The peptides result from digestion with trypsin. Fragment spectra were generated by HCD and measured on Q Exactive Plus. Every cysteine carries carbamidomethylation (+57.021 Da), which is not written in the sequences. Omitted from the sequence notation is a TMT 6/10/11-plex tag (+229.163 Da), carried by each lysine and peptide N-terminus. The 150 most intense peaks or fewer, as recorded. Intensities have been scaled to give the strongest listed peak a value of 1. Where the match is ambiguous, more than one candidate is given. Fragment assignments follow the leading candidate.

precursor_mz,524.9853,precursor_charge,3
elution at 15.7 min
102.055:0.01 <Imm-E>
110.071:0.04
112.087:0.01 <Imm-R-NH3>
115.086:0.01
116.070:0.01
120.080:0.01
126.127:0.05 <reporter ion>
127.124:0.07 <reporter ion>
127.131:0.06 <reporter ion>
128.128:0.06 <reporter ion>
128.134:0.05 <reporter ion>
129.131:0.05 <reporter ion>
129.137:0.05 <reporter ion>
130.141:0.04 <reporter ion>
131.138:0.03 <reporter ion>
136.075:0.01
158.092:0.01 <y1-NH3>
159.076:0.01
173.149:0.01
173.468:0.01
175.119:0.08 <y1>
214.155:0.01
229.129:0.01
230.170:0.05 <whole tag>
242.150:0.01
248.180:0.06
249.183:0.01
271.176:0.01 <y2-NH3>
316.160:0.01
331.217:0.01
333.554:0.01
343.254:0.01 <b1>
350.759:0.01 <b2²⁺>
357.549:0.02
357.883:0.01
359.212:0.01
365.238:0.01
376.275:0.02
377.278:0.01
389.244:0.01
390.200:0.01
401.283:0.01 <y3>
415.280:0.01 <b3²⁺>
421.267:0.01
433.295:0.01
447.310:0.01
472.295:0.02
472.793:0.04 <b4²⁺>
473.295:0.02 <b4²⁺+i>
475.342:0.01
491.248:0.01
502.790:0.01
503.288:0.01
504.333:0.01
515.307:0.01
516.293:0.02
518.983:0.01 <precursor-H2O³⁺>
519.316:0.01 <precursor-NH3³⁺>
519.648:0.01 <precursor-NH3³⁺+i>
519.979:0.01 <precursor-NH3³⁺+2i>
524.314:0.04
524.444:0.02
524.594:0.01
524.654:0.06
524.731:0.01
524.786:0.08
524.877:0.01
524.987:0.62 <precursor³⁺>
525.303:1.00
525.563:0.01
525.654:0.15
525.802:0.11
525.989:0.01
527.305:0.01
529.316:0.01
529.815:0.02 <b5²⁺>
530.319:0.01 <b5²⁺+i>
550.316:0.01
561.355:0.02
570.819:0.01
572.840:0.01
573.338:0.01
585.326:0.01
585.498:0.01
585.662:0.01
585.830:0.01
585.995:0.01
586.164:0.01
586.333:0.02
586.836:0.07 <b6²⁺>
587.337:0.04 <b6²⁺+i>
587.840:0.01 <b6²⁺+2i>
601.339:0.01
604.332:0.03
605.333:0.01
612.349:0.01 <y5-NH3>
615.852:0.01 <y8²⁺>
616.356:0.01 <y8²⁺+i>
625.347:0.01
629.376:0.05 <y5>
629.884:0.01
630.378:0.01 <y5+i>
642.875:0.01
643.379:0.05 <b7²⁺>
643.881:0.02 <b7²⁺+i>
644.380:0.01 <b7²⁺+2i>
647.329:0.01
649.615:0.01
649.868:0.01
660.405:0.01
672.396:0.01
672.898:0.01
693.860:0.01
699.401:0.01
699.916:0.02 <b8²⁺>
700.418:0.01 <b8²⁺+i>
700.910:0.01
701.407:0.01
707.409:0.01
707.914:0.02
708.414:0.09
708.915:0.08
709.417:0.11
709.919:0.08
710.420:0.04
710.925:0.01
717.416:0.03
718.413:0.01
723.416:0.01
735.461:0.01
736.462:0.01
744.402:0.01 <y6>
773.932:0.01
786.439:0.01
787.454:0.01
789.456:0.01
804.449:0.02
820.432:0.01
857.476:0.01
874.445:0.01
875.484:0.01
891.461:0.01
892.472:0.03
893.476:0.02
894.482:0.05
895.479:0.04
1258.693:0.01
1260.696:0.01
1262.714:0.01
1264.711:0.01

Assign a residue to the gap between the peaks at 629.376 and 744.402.
Gap of 115.026 observed, consistent with residue mass 115.027 for aspartate (D).

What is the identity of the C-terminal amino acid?
It is arginine (R).

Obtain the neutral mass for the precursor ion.
1571.934 Da, the result of (m/z minus 1.00728) times 3.

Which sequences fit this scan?
LKEDNNLIR [very high]